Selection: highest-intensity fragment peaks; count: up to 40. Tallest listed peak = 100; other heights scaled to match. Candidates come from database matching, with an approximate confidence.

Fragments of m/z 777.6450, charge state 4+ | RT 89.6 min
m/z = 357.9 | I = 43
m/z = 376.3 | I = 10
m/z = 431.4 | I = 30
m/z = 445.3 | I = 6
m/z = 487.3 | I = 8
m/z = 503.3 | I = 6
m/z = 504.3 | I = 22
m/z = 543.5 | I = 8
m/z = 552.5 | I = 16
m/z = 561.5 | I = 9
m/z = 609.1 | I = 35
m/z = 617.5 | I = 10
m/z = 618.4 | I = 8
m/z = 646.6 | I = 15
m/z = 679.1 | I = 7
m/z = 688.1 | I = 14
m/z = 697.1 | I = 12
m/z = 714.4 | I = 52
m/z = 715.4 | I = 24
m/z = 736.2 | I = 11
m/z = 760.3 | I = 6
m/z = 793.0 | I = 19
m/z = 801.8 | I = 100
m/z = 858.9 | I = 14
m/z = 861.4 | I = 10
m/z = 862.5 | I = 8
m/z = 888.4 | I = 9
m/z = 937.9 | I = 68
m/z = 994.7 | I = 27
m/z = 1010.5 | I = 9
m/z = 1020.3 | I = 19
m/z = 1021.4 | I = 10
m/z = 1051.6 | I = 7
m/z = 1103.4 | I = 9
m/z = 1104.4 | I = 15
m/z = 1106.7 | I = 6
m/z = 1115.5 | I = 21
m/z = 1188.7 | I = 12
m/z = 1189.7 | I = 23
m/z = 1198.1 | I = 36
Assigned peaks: 376.3 is y1+ +K[TMT6plex], 504.3 is y2+ +Q, 617.5 is y3+ +I, 714.4 is y4+ +P, 357.9 is y4++, 861.4 is y5+ +F, 431.4 is y5++, 801.8 is y12++, 858.9 is y13++ +N, 937.9 is y15++ +GT, 445.3 is b2+ +[TMT6plex]-NT, 1020.3 is b7+, 487.3 is y2-NH3+, 1103.4 is b8-H2O+, 1104.4 is b8-NH3+, 1188.7 is b20-H2O++, 715.4 is y4+ isotope, 1021.4 is b7+ isotope
Sequence: [TMT6plex]-NTPS[Phospho]PDVTLGTNPGTEDIQFPIQK[TMT6plex] - 0.80; or [TMT6plex]-NT[Phospho]PSPDVTLGTNPGTEDIQFPIQK[TMT6plex] - 0.05
Neutral mass: 3106.551 Da

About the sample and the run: Organism of origin: Homo sapiens. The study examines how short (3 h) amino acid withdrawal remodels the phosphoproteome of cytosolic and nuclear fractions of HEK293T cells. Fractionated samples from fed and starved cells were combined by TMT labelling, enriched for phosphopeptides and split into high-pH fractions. Experimental condition: strain: HEK293T; material: cells; extract: phosphopeptide enrichment (Fe-NTA); fraction: 6. The peptides result from digestion with trypsin. Acquisition: CID on Orbitrap Fusion Lumos. Expect fragment mass errors of up to 0.5 m/z.